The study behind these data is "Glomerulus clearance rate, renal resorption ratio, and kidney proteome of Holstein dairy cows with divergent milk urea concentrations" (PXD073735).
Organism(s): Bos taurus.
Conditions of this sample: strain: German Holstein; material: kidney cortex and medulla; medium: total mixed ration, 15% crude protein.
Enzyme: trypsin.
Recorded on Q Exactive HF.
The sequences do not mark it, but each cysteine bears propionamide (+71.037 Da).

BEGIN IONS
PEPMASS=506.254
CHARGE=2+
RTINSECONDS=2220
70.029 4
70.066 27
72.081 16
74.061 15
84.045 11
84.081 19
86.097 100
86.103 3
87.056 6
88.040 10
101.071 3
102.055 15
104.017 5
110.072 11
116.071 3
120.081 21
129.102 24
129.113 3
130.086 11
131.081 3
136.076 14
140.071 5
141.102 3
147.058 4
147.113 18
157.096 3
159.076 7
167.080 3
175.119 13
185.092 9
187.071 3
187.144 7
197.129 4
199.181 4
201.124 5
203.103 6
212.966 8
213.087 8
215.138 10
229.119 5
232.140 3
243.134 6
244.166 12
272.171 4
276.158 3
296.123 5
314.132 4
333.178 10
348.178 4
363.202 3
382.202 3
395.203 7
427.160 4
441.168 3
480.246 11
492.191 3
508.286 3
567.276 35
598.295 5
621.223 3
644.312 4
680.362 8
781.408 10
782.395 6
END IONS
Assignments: 86.097 (imm. L/I) | 567.276 (y5) | 129.102 (y1-H2O) | 120.081 (imm. F) | 84.081 (imm. K-NH3) | 147.113 (y1) | 74.061 (imm. T) | 102.055 (a1) | 130.086 (y1-NH3) | 84.045 (imm. E-H2O) | 480.246 (y4) | 215.138 (internal TL) | 333.178 (y3) | 781.408 (y7) | 680.362 (y6) | 213.087 (b2-H2O) | 159.076 (internal GE-CO) | 187.144 (internal TL-CO) | 203.103 (a2) | 201.124 (internal LS) | 314.132 (b3-H2O) | 197.129 (internal TL-H2O) | 382.202 (y7-H2O++) | 187.071 (internal GE) | 276.158 (y2)
Top hit: ETTLSFGEK
ID confidence: 0.99
PTMs: none; Chemical formula: C44H70N10O17; Calculated monoisotopic mass: 1010.4920 Da; Bonds covered: 7 of 8; Protein match: RIPOR family member 3 (RIPOR3, A0A3Q1LU26); Residues: 912-920